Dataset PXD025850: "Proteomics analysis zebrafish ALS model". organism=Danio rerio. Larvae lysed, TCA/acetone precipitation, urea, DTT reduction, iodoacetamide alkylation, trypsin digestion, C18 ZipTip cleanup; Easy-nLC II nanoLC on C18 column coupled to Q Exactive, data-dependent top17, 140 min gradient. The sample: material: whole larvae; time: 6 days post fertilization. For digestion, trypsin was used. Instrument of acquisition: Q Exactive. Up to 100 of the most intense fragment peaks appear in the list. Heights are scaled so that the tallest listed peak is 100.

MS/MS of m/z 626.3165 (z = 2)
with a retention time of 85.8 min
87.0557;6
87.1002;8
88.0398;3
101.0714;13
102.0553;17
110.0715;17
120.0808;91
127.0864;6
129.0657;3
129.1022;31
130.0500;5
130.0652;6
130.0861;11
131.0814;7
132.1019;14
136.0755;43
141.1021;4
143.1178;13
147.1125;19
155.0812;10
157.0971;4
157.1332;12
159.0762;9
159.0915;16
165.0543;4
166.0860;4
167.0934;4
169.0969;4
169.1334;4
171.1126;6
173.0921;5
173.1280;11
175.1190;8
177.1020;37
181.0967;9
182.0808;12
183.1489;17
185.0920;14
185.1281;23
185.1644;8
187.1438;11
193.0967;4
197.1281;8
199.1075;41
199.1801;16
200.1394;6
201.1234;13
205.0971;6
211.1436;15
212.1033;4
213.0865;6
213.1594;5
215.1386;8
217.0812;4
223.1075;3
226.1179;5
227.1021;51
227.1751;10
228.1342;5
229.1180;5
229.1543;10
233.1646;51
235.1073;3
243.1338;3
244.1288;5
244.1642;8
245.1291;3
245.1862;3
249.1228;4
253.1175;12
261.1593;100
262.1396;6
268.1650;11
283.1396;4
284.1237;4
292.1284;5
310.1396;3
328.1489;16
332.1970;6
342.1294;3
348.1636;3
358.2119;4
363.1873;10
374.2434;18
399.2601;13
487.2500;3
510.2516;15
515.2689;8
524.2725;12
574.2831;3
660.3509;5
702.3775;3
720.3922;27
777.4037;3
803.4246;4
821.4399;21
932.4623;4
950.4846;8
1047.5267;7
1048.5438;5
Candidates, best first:
* GFPETPIFTDK, probability 0.99
Modified residues: none; Elemental formula: C59H86N12O18; Theoretical neutral mass: 1250.6183 Da; Matched intensity: 30%; Backbone bonds with an ion: 8 of 10; Protein match: protein-arginine deiminase (padi2, A0A8M2BJD0); Protein positions: 312-322; Residues the ladder does not order: G1-F2, P6-I7
Ion assignments: 147.11 y1 +K | 262.14 y2 +D | 363.19 y3 +T | 510.25 y4 +F | 720.39 y6 +PI | 821.44 y7 +T | 950.48 y8 +E | 1047.53 y9 +P | 524.27 y9++ | 205.10 b2 +GF | 129.10 y1-H2O | 130.09 y1-NH3 | 244.13 y2-H2O | 702.38 y6-H2O | 803.42 y7-H2O | 515.27 y9-H2O++ | 177.10 a2 | 310.14 internal PET-H2O | 328.15 internal PET | 358.21 internal PIF | 574.28 internal PIFTD | 88.04 immonium D | 102.06 immonium E | 120.08 immonium F